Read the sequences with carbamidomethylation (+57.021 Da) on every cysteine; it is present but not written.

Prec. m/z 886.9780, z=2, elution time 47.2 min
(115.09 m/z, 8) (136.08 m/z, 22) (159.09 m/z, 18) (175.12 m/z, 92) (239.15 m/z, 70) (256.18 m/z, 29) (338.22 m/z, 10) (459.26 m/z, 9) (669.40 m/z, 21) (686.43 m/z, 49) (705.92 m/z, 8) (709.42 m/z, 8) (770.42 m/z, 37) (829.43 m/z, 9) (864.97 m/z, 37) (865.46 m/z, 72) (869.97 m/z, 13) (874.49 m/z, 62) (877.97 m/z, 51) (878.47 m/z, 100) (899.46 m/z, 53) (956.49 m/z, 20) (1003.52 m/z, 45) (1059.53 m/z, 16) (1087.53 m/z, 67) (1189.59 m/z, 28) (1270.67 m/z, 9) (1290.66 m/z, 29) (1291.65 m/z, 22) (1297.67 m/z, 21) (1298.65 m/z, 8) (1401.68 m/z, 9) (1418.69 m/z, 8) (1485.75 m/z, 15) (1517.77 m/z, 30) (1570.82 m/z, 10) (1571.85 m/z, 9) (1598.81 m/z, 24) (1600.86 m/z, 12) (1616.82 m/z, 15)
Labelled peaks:
y1	175.12
b2-NH3	239.15
b2	256.18
b3-NH3	338.22
y4-NH3	459.26
y6-NH3	669.40
y6	686.43
b7	770.42
y8	874.49
precursor-H2O²⁺	877.97
precursor-NH3²⁺	878.47
b8	899.46
b9	956.49
y9	1003.52
a10	1059.53
b10	1087.53
y11	1189.59
b12	1297.67
y13-NH3	1401.68
y13	1418.69
b14	1485.75
y14	1517.77
b15	1598.81
Likeliest peptide: VRVQTGEEGMPLSTIR
How sure: 0.99
Other candidates: none in contention
Modifications: none
Elemental formula: C74H129N23O25S
Intensity explained: 74%
Protein match: Cyclin-dependent kinase 6 (CDK6, Q00534)
Species: Homo sapiens
Observed mass: 1771.941 Da

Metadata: In terms of species, the sample is from Homo sapiens. The sample: extract: whole proteome; method: triplex SILAC (light/medium/heavy), basic reversed-phase fractionation, Q Exactive; silac mix: light lenalidomide 1 uM, medium lenalidomide 10 uM, heavy DMSO; fraction: 03. Proteins were cut into peptides with trypsin. Fragmentation was carried out by HCD.